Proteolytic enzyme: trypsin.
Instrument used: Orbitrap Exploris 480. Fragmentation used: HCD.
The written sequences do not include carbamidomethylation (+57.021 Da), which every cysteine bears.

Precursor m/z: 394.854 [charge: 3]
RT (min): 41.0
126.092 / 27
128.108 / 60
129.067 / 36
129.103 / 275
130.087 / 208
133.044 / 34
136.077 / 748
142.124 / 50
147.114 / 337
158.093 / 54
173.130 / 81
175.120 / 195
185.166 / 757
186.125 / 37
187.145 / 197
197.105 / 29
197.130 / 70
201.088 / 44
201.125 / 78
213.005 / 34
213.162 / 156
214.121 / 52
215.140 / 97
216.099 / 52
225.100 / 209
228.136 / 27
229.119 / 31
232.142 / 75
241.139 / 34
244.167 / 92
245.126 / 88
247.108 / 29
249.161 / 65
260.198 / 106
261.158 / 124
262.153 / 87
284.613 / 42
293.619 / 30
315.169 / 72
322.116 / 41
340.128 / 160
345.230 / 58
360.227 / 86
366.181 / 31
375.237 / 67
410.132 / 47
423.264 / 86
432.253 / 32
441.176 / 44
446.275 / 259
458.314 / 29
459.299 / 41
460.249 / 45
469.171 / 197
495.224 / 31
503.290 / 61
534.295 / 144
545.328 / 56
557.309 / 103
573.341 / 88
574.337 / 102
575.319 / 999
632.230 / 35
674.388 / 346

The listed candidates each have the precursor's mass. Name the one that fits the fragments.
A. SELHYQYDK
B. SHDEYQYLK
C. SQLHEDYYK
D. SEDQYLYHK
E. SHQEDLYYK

B
The matched b and y ions number 1 for A, 7 for B, 2 for C, 1 for D and 2 for E.

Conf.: 0.99
Fragment matches:
  147.11 y_1
  260.20 y_2
  423.26 y_3
  225.10 b_2
  340.13 b_3
  469.17 b_4
  632.23 b_5
  129.10 y_1-18
  130.09 y_1-17
  534.30 y_4-17
  322.12 b_3-18
  197.11 a_2
  441.18 a_4
  136.08 immonium Y